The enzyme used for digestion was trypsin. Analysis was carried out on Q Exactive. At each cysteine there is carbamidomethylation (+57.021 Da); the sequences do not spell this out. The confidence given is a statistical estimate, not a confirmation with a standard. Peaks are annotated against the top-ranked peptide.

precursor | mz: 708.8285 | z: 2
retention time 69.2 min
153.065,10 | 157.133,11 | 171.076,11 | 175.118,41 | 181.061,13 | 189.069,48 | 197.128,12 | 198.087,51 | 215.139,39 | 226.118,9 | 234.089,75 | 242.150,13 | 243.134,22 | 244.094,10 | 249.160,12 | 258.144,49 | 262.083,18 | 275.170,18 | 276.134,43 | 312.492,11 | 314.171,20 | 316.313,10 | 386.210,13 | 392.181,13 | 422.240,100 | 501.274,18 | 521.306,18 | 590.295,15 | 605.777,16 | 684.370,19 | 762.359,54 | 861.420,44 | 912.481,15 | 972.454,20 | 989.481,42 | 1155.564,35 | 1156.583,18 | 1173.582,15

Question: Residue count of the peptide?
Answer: 11 residues in total.

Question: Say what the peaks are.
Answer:
275.170,y2
422.240,y3
521.306,y4
684.370,y5
912.481,y7
1155.564,y9
262.083,b2
258.144,y2-NH3
234.089,a2
392.181,int. DLY

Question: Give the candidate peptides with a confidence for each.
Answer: CTNEDLYVFQK, firm, 99%

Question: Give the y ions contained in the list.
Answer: y2, y3, y4, y5, y7 and y9.